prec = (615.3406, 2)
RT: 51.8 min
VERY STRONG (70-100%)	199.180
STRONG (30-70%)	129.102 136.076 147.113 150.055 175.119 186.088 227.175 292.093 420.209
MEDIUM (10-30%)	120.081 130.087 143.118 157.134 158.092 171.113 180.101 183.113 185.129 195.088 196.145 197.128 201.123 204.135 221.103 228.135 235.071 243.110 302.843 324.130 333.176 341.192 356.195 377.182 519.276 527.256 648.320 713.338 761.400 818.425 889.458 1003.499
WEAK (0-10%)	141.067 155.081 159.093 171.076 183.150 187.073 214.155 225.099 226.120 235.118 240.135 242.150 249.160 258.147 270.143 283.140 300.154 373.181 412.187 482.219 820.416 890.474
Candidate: LLNAGIEVSGEK (99%)
PTMs: none; Elemental formula: C53H92N14O19; Theoretical neutral mass: 1228.6663 Da; Share of listed intensity explained: 39%; Backbone bonds with an ion: 9 of 11; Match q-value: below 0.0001; Species: Proteus mirabilis; Observed mass: 1228.667 Da
Fragment annotation: 129.10 = y1-H2O, 130.09 = y1-NH3, 147.11 = y1, 199.18 = a2, 227.18 = b2, 242.15 = internal AGI, 243.11 = internal NAG, 258.15 = y2-H2O, 300.15 = internal GIE, 333.18 = y3, 356.20 = internal LNAG, 420.21 = y4, 519.28 = y5, 648.32 = y6, 761.40 = y7, 818.43 = y8, 889.46 = y9, 1003.50 = y10

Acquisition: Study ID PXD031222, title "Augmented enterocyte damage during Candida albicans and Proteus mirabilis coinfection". Species in the dataset: Candida albicans and Proteus mirabilis HI4320. Recorded for this sample: strain: HI4320; medium: KBM cell culture medium; treatment: none (unconditioned medium); time: 5 h. Peptides were produced with trypsin as the protease. The mass spectrometer was Q Exactive HF.